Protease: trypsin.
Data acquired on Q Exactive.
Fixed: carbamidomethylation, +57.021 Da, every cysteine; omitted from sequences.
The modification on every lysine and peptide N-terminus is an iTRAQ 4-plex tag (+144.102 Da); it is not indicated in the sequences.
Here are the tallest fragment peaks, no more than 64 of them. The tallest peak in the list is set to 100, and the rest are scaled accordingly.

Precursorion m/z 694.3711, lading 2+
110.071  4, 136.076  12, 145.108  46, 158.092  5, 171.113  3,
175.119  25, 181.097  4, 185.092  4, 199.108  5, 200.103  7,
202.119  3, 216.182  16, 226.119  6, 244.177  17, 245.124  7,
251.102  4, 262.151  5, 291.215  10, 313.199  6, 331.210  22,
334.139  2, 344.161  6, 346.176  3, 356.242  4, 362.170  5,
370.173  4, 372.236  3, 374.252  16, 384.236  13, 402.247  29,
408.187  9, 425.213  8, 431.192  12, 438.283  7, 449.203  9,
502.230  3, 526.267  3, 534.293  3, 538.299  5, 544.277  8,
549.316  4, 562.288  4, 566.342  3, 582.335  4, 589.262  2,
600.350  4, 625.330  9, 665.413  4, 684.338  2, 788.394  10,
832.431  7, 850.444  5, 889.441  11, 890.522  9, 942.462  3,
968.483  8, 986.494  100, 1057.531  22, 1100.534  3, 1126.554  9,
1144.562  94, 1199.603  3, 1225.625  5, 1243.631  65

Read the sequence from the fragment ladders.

Precursor neutral mass is 1386.728 Da (m/z 694.3711, charge state 2+).

y series, C-terminal residue first, counted from water plus a proton (19.018):
y1 175.119: +156.101 = R
y2 262.151: +87.032 = S
y3 425.213: +163.062 = Y
y4 538.299: +113.086 = L/I
y5 625.330: +87.031 = S
y6 788.394: +163.064 = Y
y7 889.441: +101.047 = T
y8 986.494: +97.053 = P
y9 1057.531: +71.037 = A
y10 1144.562: +87.031 = S
Delta mass, final y ion to intact peptide (MH+): 243.17 = V with the terminal +144.10

From a start of one proton (1.007), the b ions read from the N-terminal end:
b1 244.177: +243.170 = V with the terminal +144.10
b2 331.210: +87.033 = S
b3 402.247: +71.037 = A
b5 600.350: +198.103 = a gap that fits P + T (order open)
b7 850.444: +250.094 = a gap that fits S + Y (order open)

The match is VSAPTYSIYSR (calculated mass 1386.727 Da). The mass differences alone cannot distinguish L from I.

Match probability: 99%
Ions assigned:
m/z 136.076: immonium Y
m/z 145.108: intact tag
m/z 158.092: y1-17
m/z 171.113: internal PT-28
m/z 175.119: y1
m/z 181.097: internal PT-18
m/z 199.108: internal PT
m/z 216.182: a1
m/z 244.177: b1
m/z 245.124: y2-17
m/z 251.102: internal YS
m/z 262.151: y2
m/z 313.199: b2-18
m/z 331.210: b2
m/z 344.161: internal PTY-18
m/z 362.170: internal PTY
m/z 374.252: a3
m/z 384.236: b3-18
m/z 402.247: b3
m/z 408.187: y3-17
m/z 425.213: y3
m/z 449.203: internal PTYS
m/z 538.299: y4
m/z 562.288: internal PTYSI
m/z 582.335: b5-18
m/z 600.350: b5
m/z 625.330: y5
m/z 788.394: y6
m/z 832.431: b7-18
m/z 850.444: b7
m/z 889.441: y7
m/z 968.483: y8-18
m/z 986.494: y8
m/z 1057.531: y9
m/z 1126.554: y10-18
m/z 1144.562: y10